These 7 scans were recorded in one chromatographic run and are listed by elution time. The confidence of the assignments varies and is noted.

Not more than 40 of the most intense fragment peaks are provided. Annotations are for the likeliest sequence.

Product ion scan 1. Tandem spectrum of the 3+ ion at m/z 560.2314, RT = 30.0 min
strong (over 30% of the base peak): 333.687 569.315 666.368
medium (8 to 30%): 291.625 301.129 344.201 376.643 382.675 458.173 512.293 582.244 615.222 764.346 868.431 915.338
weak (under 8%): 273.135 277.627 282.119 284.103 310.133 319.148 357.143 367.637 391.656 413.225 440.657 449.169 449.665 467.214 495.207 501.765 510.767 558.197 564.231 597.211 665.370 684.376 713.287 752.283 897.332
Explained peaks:
ion	m/z
y2	344.201
y6	764.346
y6^2+	382.675
b2	301.129
b4	495.207
b5	582.244
b5^2+	291.625
b6	713.287
b6^2+	357.143
b8	915.338
b8^2+	458.173
y3-H3PO4	413.225
y4-H3PO4	512.293
y5-H3PO4	569.315
y6-H3PO4	666.368
y6-H3PO4^2+	333.687
y8-H3PO4	868.431
b5-H2O	564.231
b7-H2O^2+	391.656
b8-H2O	897.332
b8-H2O^2+	449.169
a2	273.135
a4	467.214
internal GHS	282.119
Interpretation: YHGHSMSDPGVS(ph)YR(+6)
Confidence: 99%

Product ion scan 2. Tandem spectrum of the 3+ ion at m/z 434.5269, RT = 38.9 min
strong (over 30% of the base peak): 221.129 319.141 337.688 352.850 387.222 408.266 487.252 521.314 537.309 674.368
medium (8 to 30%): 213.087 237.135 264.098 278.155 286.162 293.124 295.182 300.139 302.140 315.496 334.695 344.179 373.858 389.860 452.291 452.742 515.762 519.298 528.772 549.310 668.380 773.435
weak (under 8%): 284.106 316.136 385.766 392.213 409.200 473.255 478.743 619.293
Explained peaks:
ion	m/z
y2	295.182
y3	408.266
y4	537.309
y5	674.368
y5^2+	337.688
y6	773.435
y6^2+	387.222
y7^2+	452.742
y2-NH3	278.155
y4-H2O	519.298
y8-H3PO4^2+	487.252
b2-H2O	213.087
internal VH	237.135
Interpretation: ETS(ph)MVHELNR(+6)
Confidence: 95%

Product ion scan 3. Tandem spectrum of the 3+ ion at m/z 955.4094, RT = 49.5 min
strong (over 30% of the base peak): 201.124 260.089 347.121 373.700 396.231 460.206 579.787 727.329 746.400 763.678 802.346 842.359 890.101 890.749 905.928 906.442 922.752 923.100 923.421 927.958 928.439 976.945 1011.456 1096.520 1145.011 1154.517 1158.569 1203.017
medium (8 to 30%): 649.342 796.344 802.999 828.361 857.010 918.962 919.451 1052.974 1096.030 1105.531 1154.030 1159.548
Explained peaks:
ion	m/z
y3	396.231
y6	727.329
y7	842.359
y10	1158.569
y10^2+	579.787
y14^2+	828.361
y17^2+	976.945
y21^2+	1203.017
b2	201.124
b5	460.206
y17-H3PO4^2+	927.958
y18-H3PO4^2+	1011.456
y21-H3PO4^2+	1154.030
prec-H3PO4^3+	922.752
internal SGD	260.089
internal SSGD	347.121
Interpretation: LSSGDPSTS(ph)PSLS(ph)QTTPSK(+4)DTDDQSR(+6)
Confidence: 45%
Close rivals: LSSGDPSTS(ph)PSLSQTT(ph)PSK(+4)DTDDQSR(+6) 25%; LSSGDPSTS(ph)PSLSQT(ph)TPSK(+4)DTDDQSR(+6) 15%
Too few site-determining ions to place the modification firmly.

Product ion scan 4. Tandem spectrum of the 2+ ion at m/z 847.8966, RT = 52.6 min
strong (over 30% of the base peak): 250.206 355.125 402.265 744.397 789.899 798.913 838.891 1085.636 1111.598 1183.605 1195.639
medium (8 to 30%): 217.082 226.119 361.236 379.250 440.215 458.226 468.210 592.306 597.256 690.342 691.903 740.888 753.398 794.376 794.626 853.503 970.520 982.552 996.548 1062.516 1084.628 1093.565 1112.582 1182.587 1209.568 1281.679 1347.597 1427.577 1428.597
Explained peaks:
ion	m/z
y2	250.206
y3	379.250
y9	1209.568
y11^2+	690.342
y3-H2O	361.236
y7-H3PO4	853.503
y8-H3PO4	982.552
y8-H2O	1062.516
y9-H3PO4	1111.598
y11-H3PO4	1281.679
b4-H2O	355.125
b5-H2O	468.210
b6-H2O	597.256
b12-H3PO4	1347.597
b12-H2O	1427.577
prec-H3PO4^2+	798.913
prec-H2O^2+	838.891
Interpretation: EGEGLEEC(cam)S(ph)K(+4)IEVK(+4)
Confidence: 90%

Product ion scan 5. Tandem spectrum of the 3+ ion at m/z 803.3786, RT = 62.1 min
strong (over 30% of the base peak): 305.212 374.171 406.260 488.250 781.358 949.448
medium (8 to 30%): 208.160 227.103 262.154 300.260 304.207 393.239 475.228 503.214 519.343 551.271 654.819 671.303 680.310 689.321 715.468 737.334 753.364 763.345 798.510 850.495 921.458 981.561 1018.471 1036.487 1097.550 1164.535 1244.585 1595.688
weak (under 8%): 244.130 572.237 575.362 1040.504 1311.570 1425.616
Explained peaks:
ion	m/z
y2	208.160
y3	305.212
y4	406.260
y5	519.343
y7	715.468
y11	1097.550
y12	1244.585
b4	551.271
b5	680.310
b6	781.358
b8	949.448
b8^2+	475.228
b9	1036.487
b10	1164.535
b11	1311.570
b13	1425.616
y8-H3PO4	798.510
b6-H2O	763.345
b9-H2O	1018.471
b15-H3PO4	1595.688
a6	753.364
a8	921.458
Interpretation: SR(+6)WDETPASQM(ox)GGST(ph)PVLTPGK(+4)
Confidence: 80%
Close rivals: SR(+6)WDETPASQM(ox)GGS(ph)TPVLTPGK(+4) 15%
Too few site-determining ions to place the modification firmly.

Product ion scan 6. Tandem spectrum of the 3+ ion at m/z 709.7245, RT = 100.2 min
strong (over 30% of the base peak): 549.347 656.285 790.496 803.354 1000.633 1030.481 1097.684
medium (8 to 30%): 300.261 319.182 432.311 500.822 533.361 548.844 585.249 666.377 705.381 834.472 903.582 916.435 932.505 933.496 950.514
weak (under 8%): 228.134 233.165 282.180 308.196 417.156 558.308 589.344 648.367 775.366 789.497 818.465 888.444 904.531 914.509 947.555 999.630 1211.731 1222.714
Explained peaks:
ion	m/z
y4	432.311
y5	533.361
y8	790.496
y9	903.582
y10	1000.633
y10^2+	500.822
y11	1097.684
y11^2+	549.347
y12	1211.731
b3	417.156
b5	585.249
b6	656.285
b7	803.354
b8	916.435
b9	1030.481
b3-H3PO4	319.182
b6-H3PO4	558.308
b7-H3PO4	705.381
b8-H3PO4	818.465
b9-H3PO4	932.505
b17-NH3^2+	888.444
internal IN	228.134
internal PAL	282.180
internal PPI	308.196
Interpretation: R(+6)SS(ph)PAAFINPPIGTVTPALK(+4)
Confidence: 80%
Close rivals: R(+6)S(ph)SPAAFINPPIGTVTPALK(+4) 20%
Too few site-determining ions to place the modification firmly.

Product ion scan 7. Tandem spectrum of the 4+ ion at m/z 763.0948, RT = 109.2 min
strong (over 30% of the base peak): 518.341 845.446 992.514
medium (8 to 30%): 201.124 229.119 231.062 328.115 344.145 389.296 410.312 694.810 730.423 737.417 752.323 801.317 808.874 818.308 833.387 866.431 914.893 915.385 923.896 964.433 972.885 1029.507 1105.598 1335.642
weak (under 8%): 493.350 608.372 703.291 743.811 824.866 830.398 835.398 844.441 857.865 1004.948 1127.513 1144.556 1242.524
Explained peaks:
ion	m/z
y3	410.312
y6	835.398
y7	964.433
y8	1127.513
y9	1242.524
y11^2+	743.811
y12^2+	801.317
y13^2+	857.865
y14^2+	915.385
y15^2+	972.885
b3	389.296
b4	518.341
b6	730.423
b7	845.446
b8	992.514
b9	1105.598
b11	1335.642
y4-H3PO4	493.350
y5-H3PO4	608.372
y6-H3PO4	737.417
y8-H3PO4	1029.507
y9-H3PO4	1144.556
y11-H3PO4^2+	694.810
y12-H3PO4^2+	752.323
y13-H3PO4^2+	808.874
y15-H3PO4^2+	923.896
internal LD-CO	201.124
internal LD	229.119
internal DD	231.062
internal PDD	328.115
internal LDD	344.145
internal PDDFLD	703.291
Interpretation: R(+6)ILEPDDFLDDLDDEDYEEDT(ph)PK(+4)R(+6)
Confidence: 99%

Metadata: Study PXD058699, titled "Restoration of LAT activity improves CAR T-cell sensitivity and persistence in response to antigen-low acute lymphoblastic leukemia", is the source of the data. Taxon: Homo sapiens. Recorded for this sample: strain: Jurkat (CD22BBz CAR clone) co-incubated with NALM6; material: cells; time: 15 min co-incubation; extract: phosphopeptides (TiO2 and Fe-NTA enrichment); fraction: high pH fraction 5. Digestion of the proteins employed trypsin. Instrument = Q Exactive HF-X; fragmentation = HCD.